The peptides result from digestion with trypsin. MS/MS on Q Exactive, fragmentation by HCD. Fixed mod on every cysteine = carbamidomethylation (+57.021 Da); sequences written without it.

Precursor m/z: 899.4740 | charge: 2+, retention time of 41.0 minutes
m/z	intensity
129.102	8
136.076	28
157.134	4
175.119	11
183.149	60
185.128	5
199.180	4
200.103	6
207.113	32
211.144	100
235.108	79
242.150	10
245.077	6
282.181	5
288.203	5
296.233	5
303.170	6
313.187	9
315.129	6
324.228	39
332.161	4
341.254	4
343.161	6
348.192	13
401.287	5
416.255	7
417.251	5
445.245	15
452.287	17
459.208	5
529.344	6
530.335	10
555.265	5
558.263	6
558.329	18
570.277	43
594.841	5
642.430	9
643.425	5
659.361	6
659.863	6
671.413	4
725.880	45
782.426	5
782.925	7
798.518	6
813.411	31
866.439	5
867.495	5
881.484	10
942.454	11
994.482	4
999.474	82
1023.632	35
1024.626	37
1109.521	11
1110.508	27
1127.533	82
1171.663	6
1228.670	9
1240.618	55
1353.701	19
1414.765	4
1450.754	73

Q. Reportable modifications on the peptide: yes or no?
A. No modification to report.

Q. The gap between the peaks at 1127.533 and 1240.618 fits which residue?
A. The residue mass of leucine or isoleucine (L/I) is 113.084, which matches the gap of 113.085.

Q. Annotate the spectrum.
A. 570.277 y5, 813.411 y7, 942.454 y8, 999.474 y9, 1127.533 y10, 1240.618 y11, 1353.701 y12, 1450.754 y13, 725.880 y13++, 782.426 y14++, 235.108 b2, 348.192 b3, 445.245 b4, 558.329 b5, 671.413 b6, 1228.670 b11, 245.077 y2-H2O, 1109.521 y10-H2O, 1110.508 y10-NH3, 555.265 y10-H2O++, 207.113 a2, 417.251 a4, 530.335 a5, 157.134 int. AL-CO, 183.149 int. LP-CO, 185.128 int. AL, 211.144 int. LP, 242.150 int. IQ, 282.181 int. ALP, 315.129 int. QGE, 324.228 int. LPL, 452.287 int. PLIQ, 136.076 Y immonium, 782.925 y14++ iso1

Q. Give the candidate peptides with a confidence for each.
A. YALPLIQGESRPPIED
Conf.: near certain

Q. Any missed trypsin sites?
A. Count: 0.

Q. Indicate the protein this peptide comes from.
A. Pyrophosphate--fructose 6-phosphate 1-phosphotransferase (pfp, A3DCA6, Acetivibrio thermocellus), residues 385 to 400.

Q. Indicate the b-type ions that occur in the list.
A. b2, b3, b4, b5, b6 and b11.

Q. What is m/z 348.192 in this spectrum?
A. The signal at m/z 348.192 corresponds to b3, namely the first 3 residues (YAL), charge 1+.